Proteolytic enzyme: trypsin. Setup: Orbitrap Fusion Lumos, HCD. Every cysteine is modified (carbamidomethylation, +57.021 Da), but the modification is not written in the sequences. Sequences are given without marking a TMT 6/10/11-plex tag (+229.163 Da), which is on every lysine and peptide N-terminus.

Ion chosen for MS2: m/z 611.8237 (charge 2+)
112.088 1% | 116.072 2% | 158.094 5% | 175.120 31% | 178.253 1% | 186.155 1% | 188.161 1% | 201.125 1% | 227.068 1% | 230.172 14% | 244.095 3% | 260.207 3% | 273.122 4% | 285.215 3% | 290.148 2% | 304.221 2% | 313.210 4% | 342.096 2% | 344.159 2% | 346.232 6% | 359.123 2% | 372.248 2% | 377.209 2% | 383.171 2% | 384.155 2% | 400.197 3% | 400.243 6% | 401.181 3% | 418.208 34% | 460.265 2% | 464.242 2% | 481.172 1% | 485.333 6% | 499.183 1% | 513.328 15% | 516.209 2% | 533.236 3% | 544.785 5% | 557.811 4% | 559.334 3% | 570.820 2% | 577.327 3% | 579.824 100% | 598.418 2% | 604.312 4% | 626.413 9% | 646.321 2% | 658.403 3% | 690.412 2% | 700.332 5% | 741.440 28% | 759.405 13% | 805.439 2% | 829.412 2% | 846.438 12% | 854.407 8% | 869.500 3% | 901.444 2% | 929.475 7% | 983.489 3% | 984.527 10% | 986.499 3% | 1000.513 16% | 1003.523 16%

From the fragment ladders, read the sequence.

The precursor's neutral mass is 1221.633 Da, given m/z 611.8237 and charge 2+.

Reading the y ions from the C-terminus, with water plus a proton (19.018) as the start:
y1 175.120: +156.102 = R
y2 290.148: +115.028 = D
y3 418.208: +128.060 = Q
y4 533.236: +115.028 = D
y5 646.321: +113.085 = L/I
y6 759.405: +113.084 = L/I
y7 846.438: +87.033 = S
Remaining mass between the last y ion and MH+: 376.20 = M(+15.99) with the terminal +229.16

b series, N-terminal residue first, counted from a proton (1.007):
b1 377.209: +376.202 = M(+15.99) with the terminal +229.16
b2 464.242: +87.033 = S
b3 577.327: +113.085 = L/I
b4 690.412: +113.085 = L/I
b5 805.439: +115.027 = D
Delta mass, final b ion to full peptide (MH+ minus water): 399.19 = a stretch of undetermined residues

The peptide that matches is M(ox)SLIDQDR, with a calculated mass of 1221.623 Da. The mass differences alone cannot distinguish L from I.

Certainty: almost certain, 99%
Explained peaks: 112.088 [R-17 immonium] | 158.094 [y1-17] | 175.120 [y1] | 230.172 [cleaved tag] | 273.122 [y2-17] | 290.148 [y2] | 359.123 [internal DQD] | 377.209 [b1] | 400.197 [y3-18] | 400.243 [b2-64] | 401.181 [y3-17] | 418.208 [y3] | 464.242 [b2] | 513.328 [b3-64] | 516.209 [y4-17] | 533.236 [y4] | 577.327 [b3] | 579.824 [parent-64^2+] | 626.413 [b4-64] | 646.321 [y5] | 690.412 [b4] | 741.440 [b5-64] | 759.405 [y6] | 805.439 [b5] | 829.412 [y7-17] | 846.438 [y7] | 869.500 [b6-64] | 984.527 [b7-64]